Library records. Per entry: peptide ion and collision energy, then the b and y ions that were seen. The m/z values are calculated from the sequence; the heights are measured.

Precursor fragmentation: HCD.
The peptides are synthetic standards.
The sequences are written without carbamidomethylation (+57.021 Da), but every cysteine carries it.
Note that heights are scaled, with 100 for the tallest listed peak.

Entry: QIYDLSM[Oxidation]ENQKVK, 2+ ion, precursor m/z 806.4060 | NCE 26
147.113 23 y1
242.150 44 b2
246.181 20 y2
374.276 19 y3
405.213 17 b3
502.335 6 y4
520.240 30 b4
546.790 30 y9^2
604.303 8 y10^2
633.324 11 b5
685.835 100 y11^2
733.353 11 b12^2
745.420 9 y6
892.456 23 y7
979.488 88 y8
1092.572 33 y9
1207.599 36 y10
1370.662 72 y11

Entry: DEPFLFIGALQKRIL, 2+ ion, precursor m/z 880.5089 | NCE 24
245.077 3 b2
342.130 5 b3
401.287 7 y3
489.198 12 b4
529.382 6 y4
579.872 5 y10^2
602.282 16 b5
636.414 7 y11^2
657.441 6 y5
709.948 1 y12^2
749.350 17 b6
758.474 100 y13^2
770.525 6 y6
814.962 18 b14^2
822.995 32 y14^2
841.562 6 y7
862.435 12 b7
898.583 38 y8
919.456 2 b8
990.493 3 b9
1011.667 18 y9
1103.577 1 b10
1158.736 18 y10
1271.820 3 y11

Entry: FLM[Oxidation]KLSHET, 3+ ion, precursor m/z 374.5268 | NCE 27
120.066 23 y1
249.108 6 y2
261.160 20 b2
357.693 16 y6^2
386.167 13 y3
408.195 6 b3
431.210 77 y7^2
437.236 24 b7^2
473.199 36 y4
487.752 100 y8^2
586.283 33 y5
714.378 58 y6
861.413 6 y7

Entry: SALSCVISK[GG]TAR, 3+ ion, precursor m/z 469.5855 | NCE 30
159.076 36 b2
175.119 9 y1
246.156 6 y2
272.160 5 b3
295.174 2 y4^2
338.690 10 y5^2
347.204 20 y3
359.193 2 b4
395.233 6 y6^2
444.767 2 y7^2
524.782 17 y8^2
568.298 22 y9^2
589.342 19 y4
618.292 3 b6
624.840 9 y10^2
660.359 2 y11^2
676.374 100 y5
789.458 86 y6
888.526 39 y7
1048.557 9 y8
1135.589 5 y9